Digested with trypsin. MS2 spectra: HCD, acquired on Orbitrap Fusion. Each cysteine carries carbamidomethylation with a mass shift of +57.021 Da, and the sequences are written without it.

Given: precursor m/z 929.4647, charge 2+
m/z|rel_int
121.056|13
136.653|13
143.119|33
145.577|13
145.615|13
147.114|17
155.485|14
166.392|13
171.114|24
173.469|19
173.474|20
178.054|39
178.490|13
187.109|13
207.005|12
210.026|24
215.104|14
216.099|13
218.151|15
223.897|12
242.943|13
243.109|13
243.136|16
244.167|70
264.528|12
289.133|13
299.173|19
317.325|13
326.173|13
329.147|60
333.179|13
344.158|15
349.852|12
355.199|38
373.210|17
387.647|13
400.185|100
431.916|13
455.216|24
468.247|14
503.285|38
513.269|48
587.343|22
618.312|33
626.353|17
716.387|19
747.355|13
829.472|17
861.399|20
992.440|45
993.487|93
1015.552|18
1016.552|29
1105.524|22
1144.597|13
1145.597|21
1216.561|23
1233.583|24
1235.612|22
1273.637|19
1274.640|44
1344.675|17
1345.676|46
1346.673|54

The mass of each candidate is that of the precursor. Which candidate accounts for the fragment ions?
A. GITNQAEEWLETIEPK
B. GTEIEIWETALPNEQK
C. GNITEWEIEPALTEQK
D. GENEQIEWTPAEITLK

Answer: A (GITNQAEEWLETIEPK). Count the b and y ions that match: 11 for A, 1 for B, 1 for C and 1 for D.

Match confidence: very high, 99%
Assigned peaks:
143.119,a2
147.114,y1
171.114,b2
244.167,y2
344.158,int(TNQ)
355.199,y3-H2O
373.210,y3
587.343,y5
716.387,y6
829.472,y7
1015.552,y8
1144.597,y9
1273.637,y10
1344.675,y11
Probably mixed in: DVNALIQIMNENGIDAK, charge 2, m/z 929.47; its peaks: b2 215.104, y2 218.151, b3 329.147, y3 333.179, b4 400.185, y5 503.285, b5 513.269, b6 626.353